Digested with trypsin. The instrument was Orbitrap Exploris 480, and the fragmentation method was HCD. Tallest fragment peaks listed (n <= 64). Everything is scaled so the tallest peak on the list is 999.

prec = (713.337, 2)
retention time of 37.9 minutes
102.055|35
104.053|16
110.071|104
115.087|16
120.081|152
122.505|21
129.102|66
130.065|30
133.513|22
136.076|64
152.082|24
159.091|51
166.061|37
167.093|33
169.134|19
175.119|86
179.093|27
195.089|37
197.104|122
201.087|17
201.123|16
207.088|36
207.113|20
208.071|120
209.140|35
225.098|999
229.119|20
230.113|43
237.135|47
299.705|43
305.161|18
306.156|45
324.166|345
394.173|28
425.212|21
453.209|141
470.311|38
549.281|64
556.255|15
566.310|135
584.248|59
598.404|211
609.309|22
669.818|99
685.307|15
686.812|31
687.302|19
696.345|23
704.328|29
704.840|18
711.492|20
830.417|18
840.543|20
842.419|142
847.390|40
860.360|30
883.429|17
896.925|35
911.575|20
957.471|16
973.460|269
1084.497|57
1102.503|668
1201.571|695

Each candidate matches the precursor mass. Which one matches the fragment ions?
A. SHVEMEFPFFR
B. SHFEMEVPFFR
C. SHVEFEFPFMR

A fits best. Matched b and y ions: 12 for A, 6 for B and 9 for C.

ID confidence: 0.99
Peak identities:
  102.055 immonium E
  104.053 immonium M
  110.071 immonium H
  120.081 immonium F
  175.119 y1
  197.104 a2
  201.123 int VE-CO
  207.088 b2-H2O
  209.140 int HV-CO
  225.098 b2
  229.119 int VE
  237.135 int HV
  305.161 y2-NH3
  306.156 b3-H2O
  324.166 b3
  425.212 a4
  453.209 b4
  549.281 y4-NH3
  556.255 a5
  566.310 y4
  584.248 b5
  669.818 y10++
  696.345 y5-NH3
  704.328 parent-H2O++
  842.419 y6
  860.360 b7
  973.460 y7
  1084.497 y8-H2O
  1102.503 y8
  1201.571 y9